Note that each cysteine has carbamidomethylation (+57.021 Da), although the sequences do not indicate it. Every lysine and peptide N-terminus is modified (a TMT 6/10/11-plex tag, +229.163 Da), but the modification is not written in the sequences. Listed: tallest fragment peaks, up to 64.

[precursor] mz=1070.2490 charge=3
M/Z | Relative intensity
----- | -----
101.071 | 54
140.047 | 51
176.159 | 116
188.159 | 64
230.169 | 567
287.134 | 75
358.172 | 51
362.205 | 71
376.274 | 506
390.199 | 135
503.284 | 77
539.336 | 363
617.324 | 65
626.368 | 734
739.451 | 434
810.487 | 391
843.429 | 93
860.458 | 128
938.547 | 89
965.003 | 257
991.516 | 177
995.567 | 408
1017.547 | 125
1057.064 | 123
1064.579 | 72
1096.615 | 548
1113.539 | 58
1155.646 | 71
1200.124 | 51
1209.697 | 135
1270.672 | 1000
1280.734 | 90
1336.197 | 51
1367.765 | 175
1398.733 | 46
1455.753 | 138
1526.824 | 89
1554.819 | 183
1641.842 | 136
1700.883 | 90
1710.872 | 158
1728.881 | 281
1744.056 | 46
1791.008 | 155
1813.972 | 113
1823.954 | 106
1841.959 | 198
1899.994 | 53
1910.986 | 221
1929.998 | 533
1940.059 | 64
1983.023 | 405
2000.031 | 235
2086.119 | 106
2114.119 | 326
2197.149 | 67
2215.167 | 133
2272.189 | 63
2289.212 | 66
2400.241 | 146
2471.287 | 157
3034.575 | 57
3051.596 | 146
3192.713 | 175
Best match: CINSRPVVDQGVSSISAITGQALSYK
Match confidence: 0.99
Modified residues: only the fixed ones | Calculated mass: 3207.7327 Da | Error: -2.4 ppm | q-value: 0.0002 | Protein match: Dystroglycan 1 (NEMVEDRAFT_v1g244701, A7SEJ5) | Neutral mass: 3207.725 Da | Residues whose order the peaks leave open: S4-R5, P6-V8
Peaks accounted for: 1270.672 b9; 626.368 y3; 230.169 tag ion; 1096.615 y8; 376.274 y1; 739.451 y4; 995.567 y7; 1983.023 b17-NH3; 810.487 y5; 539.336 y2; 1728.881 b14; 965.003 b16²⁺; 2000.031 b17; 1910.986 b16-H2O; 1841.959 b15; 1554.819 b12; 991.516 b17-H2O²⁺; 1367.765 y11; 1710.872 b14-H2O; 1455.753 b11; 1641.842 b13; 390.199 b1; 1209.697 y9; 860.458 b5; 1057.064 b18²⁺; 1813.972 a15; 1823.954 b15-H2O; 843.429 b5-NH3; 1280.734 y10; 1700.883 a14; 1526.824 a12; 938.547 y6; 503.284 b2; 287.134 int. TGQ; 1064.579 prec-NH3³⁺; 1155.646 b8; 362.205 a1; 2197.149 b19-NH3; 617.324 b3; 101.071 immonium Q; 358.172 int. TGQA; 1200.124 b21²⁺; 1398.733 b10

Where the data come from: The sample is from Nematostella vectensis. Conditions of this sample: material: decellularized mesoglea (extracellular matrix). The peptides come from proteins digested with trypsin. What were the spectra measured on? Q Exactive.